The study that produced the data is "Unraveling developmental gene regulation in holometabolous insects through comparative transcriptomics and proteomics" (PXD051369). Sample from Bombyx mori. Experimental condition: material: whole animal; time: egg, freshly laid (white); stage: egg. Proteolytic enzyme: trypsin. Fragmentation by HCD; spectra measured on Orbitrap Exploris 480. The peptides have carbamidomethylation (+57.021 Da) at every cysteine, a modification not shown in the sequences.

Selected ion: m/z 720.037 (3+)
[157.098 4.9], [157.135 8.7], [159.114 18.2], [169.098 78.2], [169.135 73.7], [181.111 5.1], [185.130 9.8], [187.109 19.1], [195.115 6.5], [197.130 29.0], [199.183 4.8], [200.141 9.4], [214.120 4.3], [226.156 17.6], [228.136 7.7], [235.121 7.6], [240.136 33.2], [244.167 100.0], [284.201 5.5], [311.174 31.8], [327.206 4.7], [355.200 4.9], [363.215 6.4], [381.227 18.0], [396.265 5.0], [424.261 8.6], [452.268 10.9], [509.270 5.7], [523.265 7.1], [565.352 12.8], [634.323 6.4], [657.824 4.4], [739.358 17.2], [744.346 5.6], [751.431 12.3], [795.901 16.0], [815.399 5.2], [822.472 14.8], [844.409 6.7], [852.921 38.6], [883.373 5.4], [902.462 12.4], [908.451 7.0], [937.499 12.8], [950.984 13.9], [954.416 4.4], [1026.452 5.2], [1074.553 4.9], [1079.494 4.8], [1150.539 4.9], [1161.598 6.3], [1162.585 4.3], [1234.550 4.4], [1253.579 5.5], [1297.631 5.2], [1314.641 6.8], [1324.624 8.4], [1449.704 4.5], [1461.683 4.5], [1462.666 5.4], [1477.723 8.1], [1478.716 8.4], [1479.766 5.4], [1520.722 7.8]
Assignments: 244.167 is y2, 381.227 is y3, 452.268 is y4, 565.352 is y5, 751.431 is y6, 822.472 is y7, 937.499 is y8, 1074.553 is y9, 1161.598 is y10, 1314.641 is y11, 657.824 is y11^2+, 1477.723 is y12, 739.358 is y12^2+, 795.901 is y13^2+, 852.921 is y14^2+, 902.462 is y15^2+, 950.984 is y16^2+, 634.323 is y16^3+, 187.109 is b2, 355.200 is b4, 226.156 is y2-H2O, 363.215 is y3-H2O, 1297.631 is y11-NH3, 844.409 is y14-NH3^2+, 169.098 is b2-H2O, 240.136 is b3-H2O, 159.114 is a2, 327.206 is a4, 157.135 is int(LA-CO), 169.135 is int(PV-CO), 185.130 is int(LA), 197.130 is int(PV), 200.141 is int(NL-CO), 214.120 is int(VN), 228.136 is int(NL), 235.121 is int(HP), 311.174 is int(PVN), 424.261 is int(PVNL), 1478.716 is y12 isotope
Candidate peptides:
1. VSAPVNLYH(ox)SHDAWLAHPK, probability 0.90
Modifications: oxidation on H9
Formula: C99H144N28O27
Theoretical neutral mass: 2157.0756 Da
Share of listed intensity explained: 84%
Backbone bonds with an ion: 16 of 18
Source protein: Egg-specific protein (693022, Q17219)
Species: Bombyx mori
Neutral mass: 2157.089 Da
Residues whose order the peaks leave open: V1-S2, P18-K19